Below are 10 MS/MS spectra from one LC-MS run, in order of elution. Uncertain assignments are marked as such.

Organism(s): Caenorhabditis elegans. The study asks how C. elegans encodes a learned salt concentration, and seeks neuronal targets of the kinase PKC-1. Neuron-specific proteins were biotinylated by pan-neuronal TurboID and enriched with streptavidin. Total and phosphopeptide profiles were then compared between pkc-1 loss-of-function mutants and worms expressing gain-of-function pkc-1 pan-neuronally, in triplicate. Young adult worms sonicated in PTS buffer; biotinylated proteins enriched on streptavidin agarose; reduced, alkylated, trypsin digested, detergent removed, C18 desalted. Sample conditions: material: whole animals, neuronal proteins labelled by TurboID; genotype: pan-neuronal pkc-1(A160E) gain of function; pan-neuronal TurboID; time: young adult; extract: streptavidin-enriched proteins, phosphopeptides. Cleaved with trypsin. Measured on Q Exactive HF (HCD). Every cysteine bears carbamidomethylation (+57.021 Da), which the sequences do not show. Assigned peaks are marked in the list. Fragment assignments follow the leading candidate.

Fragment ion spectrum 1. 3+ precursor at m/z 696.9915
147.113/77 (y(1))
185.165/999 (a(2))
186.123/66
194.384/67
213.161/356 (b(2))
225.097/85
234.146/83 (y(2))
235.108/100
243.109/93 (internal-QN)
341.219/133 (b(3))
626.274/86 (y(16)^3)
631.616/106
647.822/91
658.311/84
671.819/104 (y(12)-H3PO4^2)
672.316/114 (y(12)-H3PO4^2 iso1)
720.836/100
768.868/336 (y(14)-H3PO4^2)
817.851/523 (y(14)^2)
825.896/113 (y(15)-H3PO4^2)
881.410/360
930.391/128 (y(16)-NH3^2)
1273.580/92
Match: LVQNPPS(+79.97)PKAEEENNQSK, probability 0.85
Intensity explained: 73%; Backbone bonds with an ion: 5 of 17; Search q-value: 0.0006; Precursor neutral mass: 2087.953 Da

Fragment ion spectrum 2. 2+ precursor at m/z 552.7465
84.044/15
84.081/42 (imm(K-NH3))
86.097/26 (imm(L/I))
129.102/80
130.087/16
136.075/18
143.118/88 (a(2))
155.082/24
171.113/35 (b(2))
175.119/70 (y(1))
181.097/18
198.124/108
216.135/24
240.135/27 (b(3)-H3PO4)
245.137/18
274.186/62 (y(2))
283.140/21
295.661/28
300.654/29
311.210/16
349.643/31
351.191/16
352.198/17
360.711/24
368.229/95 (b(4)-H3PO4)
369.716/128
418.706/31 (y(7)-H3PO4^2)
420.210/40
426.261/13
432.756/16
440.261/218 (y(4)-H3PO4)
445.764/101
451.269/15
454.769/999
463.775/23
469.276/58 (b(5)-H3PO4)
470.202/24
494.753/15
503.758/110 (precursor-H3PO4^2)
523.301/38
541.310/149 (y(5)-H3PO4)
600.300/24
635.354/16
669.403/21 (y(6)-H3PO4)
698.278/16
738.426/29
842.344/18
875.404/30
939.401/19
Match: GIS(+79.97)KTPS(+79.97)VR, probability 0.98
Intensity explained: 33%; Backbone bonds with an ion: 3 of 8; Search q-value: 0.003; Precursor neutral mass: 1103.478 Da

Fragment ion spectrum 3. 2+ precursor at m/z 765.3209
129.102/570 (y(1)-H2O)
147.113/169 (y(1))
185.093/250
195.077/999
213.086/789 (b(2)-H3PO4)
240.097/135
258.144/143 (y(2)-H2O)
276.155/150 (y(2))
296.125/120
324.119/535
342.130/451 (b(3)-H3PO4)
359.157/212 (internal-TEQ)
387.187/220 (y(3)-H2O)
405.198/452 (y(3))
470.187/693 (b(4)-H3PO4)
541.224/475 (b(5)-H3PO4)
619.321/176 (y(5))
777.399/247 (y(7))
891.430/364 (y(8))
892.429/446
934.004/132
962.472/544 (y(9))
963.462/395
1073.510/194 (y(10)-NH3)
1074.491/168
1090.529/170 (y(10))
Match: (+42.01)-S(+79.97)TEQANGTTIEEK, probability 0.75; (+42.01)-ST(+79.97)EQANGTTIEEK, probability 0.20
The peaks do not settle the modification site.
Precursor neutral mass: 1528.627 Da

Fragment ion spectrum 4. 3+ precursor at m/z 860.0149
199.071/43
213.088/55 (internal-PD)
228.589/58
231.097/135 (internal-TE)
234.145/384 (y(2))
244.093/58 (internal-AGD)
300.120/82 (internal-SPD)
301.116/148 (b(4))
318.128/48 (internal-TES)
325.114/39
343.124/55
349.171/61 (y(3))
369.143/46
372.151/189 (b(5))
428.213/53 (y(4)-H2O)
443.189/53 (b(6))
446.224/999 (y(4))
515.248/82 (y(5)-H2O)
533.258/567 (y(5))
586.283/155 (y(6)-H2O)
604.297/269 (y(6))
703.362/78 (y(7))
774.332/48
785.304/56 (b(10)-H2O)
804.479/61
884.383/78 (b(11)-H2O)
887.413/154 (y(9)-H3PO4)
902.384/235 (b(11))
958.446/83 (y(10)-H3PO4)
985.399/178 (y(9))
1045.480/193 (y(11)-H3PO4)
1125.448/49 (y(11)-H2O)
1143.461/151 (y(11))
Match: GAGDAADSSAVTESSESAS(+79.97)DVASPDSK, probability 0.98
Intensity explained: 93%; Backbone bonds with an ion: 12 of 26; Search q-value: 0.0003; Precursor neutral mass: 2577.023 Da

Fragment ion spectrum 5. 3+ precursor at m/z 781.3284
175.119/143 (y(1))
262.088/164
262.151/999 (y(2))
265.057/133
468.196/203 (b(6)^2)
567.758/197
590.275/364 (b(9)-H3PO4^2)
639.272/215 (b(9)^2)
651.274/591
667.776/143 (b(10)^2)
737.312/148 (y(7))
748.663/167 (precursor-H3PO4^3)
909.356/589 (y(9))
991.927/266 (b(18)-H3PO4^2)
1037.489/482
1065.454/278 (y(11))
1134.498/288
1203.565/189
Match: RRYS(+79.97)YENIDGVGDDASSDSR, probability 0.85
Intensity explained: 63%; Backbone bonds with an ion: 7 of 19; Precursor neutral mass: 2340.963 Da

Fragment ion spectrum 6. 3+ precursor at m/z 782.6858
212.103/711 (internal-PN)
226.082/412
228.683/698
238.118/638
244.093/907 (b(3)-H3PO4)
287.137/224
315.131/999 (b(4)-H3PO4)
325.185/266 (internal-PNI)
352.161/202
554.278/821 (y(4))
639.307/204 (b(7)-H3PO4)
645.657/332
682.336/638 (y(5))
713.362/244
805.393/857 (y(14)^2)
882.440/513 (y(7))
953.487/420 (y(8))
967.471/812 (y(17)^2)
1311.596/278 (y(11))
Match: SS(+79.97)SAPNINAINDEATVQHNQR, probability 0.40; S(+79.97)SSAPNINAINDEATVQHNQR, probability 0.25; SSS(+79.97)APNINAINDEATVQHNQR, probability 0.20
The peaks do not settle the modification site.
Precursor neutral mass: 2345.036 Da

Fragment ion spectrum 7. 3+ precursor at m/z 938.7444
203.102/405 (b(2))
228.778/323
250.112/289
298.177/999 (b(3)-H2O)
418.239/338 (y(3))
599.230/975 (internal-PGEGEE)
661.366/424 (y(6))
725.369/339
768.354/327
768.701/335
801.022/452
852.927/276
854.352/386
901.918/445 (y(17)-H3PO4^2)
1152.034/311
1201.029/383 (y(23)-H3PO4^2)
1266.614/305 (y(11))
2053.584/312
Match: TTLPGEGEEPSAPDS(+79.97)PVES(+79.97)LGSVKDR, probability 0.45; TTLPGEGEEPS(+79.97)APDSPVES(+79.97)LGSVKDR, probability 0.10
The peaks do not settle the modification site.
Precursor neutral mass: 2813.211 Da

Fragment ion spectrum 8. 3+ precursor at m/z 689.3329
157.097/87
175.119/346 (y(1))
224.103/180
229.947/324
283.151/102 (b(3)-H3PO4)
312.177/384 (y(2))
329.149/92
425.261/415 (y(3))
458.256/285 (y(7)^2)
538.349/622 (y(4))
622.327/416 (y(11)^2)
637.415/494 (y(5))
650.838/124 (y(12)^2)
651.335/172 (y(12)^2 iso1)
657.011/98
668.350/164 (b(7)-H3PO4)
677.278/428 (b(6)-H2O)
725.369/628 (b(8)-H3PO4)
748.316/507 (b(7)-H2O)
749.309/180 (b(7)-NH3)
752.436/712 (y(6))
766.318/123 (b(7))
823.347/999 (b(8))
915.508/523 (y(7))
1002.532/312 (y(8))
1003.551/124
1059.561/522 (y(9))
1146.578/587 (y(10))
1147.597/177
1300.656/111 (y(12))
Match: RGS(+79.97)LNSAGPSGSYDVLLHR, probability 0.95
Intensity explained: 89%; Backbone bonds with an ion: 12 of 18; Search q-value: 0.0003; Precursor neutral mass: 2064.977 Da

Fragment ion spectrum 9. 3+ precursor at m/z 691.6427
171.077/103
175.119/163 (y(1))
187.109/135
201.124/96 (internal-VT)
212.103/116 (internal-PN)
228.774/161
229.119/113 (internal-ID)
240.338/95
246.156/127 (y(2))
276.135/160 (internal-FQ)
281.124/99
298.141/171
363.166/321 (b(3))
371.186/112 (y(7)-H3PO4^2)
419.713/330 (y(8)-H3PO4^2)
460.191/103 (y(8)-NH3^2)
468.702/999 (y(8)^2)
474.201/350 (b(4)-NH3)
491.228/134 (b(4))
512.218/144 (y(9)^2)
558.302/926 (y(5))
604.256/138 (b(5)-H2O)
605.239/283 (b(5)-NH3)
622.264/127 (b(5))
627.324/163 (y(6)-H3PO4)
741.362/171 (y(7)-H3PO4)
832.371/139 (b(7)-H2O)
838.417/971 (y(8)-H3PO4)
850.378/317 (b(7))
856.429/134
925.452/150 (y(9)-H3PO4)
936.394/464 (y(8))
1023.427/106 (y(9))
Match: QSFQMIDVTSPNS(+79.97)PNTAR, probability 0.99
Intensity explained: 89%; Backbone bonds with an ion: 9 of 17; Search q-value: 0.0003; Precursor neutral mass: 2071.906 Da

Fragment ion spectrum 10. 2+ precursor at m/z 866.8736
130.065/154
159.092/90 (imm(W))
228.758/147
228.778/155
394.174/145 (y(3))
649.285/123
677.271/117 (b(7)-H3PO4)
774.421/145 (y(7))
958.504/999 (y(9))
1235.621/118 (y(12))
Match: S(+79.97)GSWGGYPSPAVLSCK, probability 0.45; SGS(+79.97)WGGYPSPAVLSCK, probability 0.45
The peaks do not settle the modification site.
Precursor neutral mass: 1731.733 Da